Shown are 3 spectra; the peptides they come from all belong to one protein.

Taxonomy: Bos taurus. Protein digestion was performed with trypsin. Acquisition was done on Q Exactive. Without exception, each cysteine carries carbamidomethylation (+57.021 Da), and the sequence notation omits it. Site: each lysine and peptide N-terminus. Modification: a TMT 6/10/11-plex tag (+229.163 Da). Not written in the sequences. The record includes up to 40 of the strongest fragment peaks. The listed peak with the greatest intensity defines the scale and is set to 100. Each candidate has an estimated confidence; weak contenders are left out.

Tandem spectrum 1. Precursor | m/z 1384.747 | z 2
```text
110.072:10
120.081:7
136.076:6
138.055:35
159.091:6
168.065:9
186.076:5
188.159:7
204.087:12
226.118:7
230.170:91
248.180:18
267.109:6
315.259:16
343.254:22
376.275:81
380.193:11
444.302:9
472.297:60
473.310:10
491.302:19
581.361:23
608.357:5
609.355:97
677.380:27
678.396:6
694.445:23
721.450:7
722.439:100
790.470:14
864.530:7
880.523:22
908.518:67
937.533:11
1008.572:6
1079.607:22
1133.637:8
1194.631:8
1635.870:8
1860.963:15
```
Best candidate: IEHLWPQGPSTVDAAFLWDK (0.99)
Assigned peaks: y1 (376.275) | y2 (491.302) | y3 (677.380) | y4 (790.470) | y5 (937.533) | y6 (1008.572) | y7 (1079.607) | y8 (1194.631) | y13 (1635.870) | y15 (1860.963) | b1 (343.254) | b2 (472.297) | b3 (609.355) | b4 (722.439) | b5 (908.518) | b7 (1133.637) | a1 (315.259) | a2 (444.302) | a3 (581.361) | a4 (694.445) | a5 (880.523) | int PQ (226.118) | int EH (267.109) | int EHL (380.193) | Imm-H (110.072) | Imm-F (120.081) | Imm-W (159.091) | intact tag (230.170)

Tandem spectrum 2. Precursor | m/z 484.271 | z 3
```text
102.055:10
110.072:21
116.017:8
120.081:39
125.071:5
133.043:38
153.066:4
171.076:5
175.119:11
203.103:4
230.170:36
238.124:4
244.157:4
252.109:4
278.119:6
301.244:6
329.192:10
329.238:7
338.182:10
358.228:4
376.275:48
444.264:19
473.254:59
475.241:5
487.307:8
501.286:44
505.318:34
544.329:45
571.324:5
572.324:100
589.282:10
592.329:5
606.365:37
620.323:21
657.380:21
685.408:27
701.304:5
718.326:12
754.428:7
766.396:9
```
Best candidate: VDGALCTEK (0.99)
Assigned peaks: y1 (376.275) | y2 (505.318) | y3 (606.365) | y4 (766.396) | b1 (329.238) | b2 (444.264) | b3 (501.286) | b4 (572.324) | b5 (685.408) | y2-H2O (487.307) | y2-H2O²⁺ (244.157) | a1 (301.244) | a4 (544.329) | Imm-E (102.055) | Imm-C(cam) (133.043) | intact tag (230.170)
Likely co-fragmented peptide: AGDFLENHYR (3+, m/z 484.25): y1 (175.119) | y2 (338.182) | b2 (358.228) | b3 (473.254) | y3 (475.241) | y4 (589.282) | b4 (620.323) | y5 (718.326)

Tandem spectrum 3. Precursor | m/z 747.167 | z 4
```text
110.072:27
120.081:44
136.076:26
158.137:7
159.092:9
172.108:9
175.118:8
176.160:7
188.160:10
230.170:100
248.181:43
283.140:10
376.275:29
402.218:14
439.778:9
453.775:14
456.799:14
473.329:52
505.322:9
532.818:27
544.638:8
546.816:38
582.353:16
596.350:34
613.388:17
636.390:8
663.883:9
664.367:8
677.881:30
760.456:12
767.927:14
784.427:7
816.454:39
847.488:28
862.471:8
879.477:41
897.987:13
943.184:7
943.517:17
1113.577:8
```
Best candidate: GDKFWVYPPEKGEEYPK (0.99)
Assigned peaks: y1 (376.275) | y2 (473.329) | y3 (636.390) | y9²⁺ (767.927) | y10²⁺ (816.454) | y10³⁺ (544.638) | y11²⁺ (897.987) | b2 (402.218) | b4²⁺ (453.775) | b5²⁺ (546.816) | b6²⁺ (596.350) | b7²⁺ (677.881) | Imm-F (120.081) | Imm-Y (136.076) | Imm-W (159.092) | intact tag (230.170)

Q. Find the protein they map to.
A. Hemopexin (HPX, Q3SZV7).

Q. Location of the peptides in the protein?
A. GDKFWVYPPEKGEEYPK (115-131), IEHLWPQGPSTVDAAFLWDK (290-309), VDGALCTEK (396-404).

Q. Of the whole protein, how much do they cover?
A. 46 of 459 residues covered (10%).